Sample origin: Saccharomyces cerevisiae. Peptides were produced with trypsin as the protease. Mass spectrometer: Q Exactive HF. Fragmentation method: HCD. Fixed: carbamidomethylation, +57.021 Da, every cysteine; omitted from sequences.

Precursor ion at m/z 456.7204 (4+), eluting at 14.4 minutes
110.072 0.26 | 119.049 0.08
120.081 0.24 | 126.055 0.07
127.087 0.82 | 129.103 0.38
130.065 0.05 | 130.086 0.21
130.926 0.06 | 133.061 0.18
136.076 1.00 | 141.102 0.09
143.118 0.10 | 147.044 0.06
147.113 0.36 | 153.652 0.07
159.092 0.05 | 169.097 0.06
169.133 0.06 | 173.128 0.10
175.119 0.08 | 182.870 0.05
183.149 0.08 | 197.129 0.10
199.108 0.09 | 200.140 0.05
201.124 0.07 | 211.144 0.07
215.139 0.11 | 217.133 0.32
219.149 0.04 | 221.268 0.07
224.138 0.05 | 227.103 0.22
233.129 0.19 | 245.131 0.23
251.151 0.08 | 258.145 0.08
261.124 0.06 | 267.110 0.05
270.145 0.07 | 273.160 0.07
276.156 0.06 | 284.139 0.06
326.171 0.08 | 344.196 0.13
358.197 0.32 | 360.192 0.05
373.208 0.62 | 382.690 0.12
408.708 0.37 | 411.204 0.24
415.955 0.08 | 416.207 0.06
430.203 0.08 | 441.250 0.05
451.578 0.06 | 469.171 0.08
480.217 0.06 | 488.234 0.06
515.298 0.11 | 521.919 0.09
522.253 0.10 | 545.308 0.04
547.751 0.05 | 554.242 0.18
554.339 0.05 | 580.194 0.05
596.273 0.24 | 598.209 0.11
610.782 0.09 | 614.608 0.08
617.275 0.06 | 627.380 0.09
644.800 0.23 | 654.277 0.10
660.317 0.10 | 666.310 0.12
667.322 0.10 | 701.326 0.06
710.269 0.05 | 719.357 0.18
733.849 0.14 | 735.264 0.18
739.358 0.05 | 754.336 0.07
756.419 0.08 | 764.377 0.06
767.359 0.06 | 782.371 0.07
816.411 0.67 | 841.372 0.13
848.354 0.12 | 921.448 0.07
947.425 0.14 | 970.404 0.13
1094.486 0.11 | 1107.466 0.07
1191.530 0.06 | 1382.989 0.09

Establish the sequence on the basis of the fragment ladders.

The precursor sits at m/z 456.7204 with charge 4+, so the neutral mass is 1822.852 Da.

y series, reading in from the C-terminus, initial value water plus a proton (19.018):
y1 147.113: +128.095 = K
y2 276.156: +129.043 = E
y3 373.208: +97.052 = P
y4 488.234: +115.026 = D
y5 617.275: +129.041 = E
y6 754.336: +137.061 = H
y7 841.372: +87.036 = S
y8 970.404: +129.032 = E
y9 1107.466: +137.062 = H
From the end of the y ladder to the whole peptide (MH+): 716.39 = a gap, not read here

Combined: [gap 716.39]HESHEDPEK. These steps give only the mass of each gap.

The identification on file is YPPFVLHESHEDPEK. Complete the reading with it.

- YPPFVL: calculated 716.390, observed 716.39
Its calculated mass is 1822.853 Da, and the precursor gives 1822.852.

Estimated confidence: very strong, 99%
Assignments: 110.072: H immonium, 120.081: F immonium, 129.103: y1-H2O, 130.086: y1-NH3, 136.076: Y immonium, 147.113: y1, 233.129: a2, 258.145: y2-H2O, 261.124: b2, 276.156: y2, 344.196: internal PFV, 373.208: y3, 415.955: y14^4, 416.207: y14^4+i, 441.250: internal PPFV, 469.171: internal SHED, 488.234: y4, 521.919: y13^3, 522.253: y13^3+i, 554.242: y9^2, 610.782: y10^2, 617.275: y5, 660.317: y11^2, 733.849: y12^2, 754.336: y6, 782.371: y13^2, 841.372: y7, 970.404: y8, 1107.466: y9